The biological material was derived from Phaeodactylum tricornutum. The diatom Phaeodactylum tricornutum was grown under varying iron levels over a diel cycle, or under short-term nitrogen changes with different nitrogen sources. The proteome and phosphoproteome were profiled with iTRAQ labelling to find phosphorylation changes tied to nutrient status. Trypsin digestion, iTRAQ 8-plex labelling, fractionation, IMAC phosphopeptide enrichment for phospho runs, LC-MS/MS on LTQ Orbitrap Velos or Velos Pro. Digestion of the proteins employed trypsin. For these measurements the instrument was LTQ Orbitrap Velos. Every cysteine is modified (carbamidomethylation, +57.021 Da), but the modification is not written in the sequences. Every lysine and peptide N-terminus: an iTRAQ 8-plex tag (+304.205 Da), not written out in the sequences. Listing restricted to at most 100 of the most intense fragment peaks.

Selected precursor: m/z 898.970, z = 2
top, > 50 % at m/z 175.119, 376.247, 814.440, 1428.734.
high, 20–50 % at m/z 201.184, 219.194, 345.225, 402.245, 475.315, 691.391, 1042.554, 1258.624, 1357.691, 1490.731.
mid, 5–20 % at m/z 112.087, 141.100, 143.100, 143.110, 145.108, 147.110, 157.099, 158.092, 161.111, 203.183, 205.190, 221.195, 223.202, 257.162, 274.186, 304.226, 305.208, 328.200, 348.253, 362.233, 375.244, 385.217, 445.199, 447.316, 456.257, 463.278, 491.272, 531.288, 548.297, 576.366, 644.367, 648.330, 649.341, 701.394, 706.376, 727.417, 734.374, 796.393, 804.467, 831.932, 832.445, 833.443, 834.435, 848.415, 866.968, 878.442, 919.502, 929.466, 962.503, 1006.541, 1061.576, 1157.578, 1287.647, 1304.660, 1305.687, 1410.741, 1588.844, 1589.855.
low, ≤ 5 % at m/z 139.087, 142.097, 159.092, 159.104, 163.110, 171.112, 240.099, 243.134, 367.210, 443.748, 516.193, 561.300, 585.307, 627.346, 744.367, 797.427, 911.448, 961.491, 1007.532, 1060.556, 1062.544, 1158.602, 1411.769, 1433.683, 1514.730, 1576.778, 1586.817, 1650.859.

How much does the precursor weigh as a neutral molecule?
A neutral mass of 1795.925 Da follows from (m/z − 1.00728) × 2.

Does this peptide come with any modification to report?
Yes. To be listed: oxidation on M8.

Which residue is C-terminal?
Arginine, written R.

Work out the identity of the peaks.
112.087 = Imm-R-NH3, 158.092 = y1-NH3, 175.119 = y1, 257.162 = y2-NH3, 274.186 = y2, 348.253 = a1, 376.247 = b1, 385.217 = y3-NH3, 402.245 = y3, 447.316 = a2, 475.315 = b2, 531.288 = y4, 576.366 = b3, 627.346 = y5-NH3, 644.367 = y5, 691.391 = b4, 804.467 = b5, 814.440 = y7-CH4SO, 866.968 = prec-CH4SO++, 878.442 = y7, 919.502 = b6, 929.466 = y8-CH4SO, 1006.541 = b7, 1042.554 = y9-CH4SO, 1157.578 = y10-CH4SO, 1258.624 = y11-CH4SO, 1357.691 = y12-CH4SO

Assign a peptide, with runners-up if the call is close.
AVTDLDSM(ox)LEQVR [very high, 99%]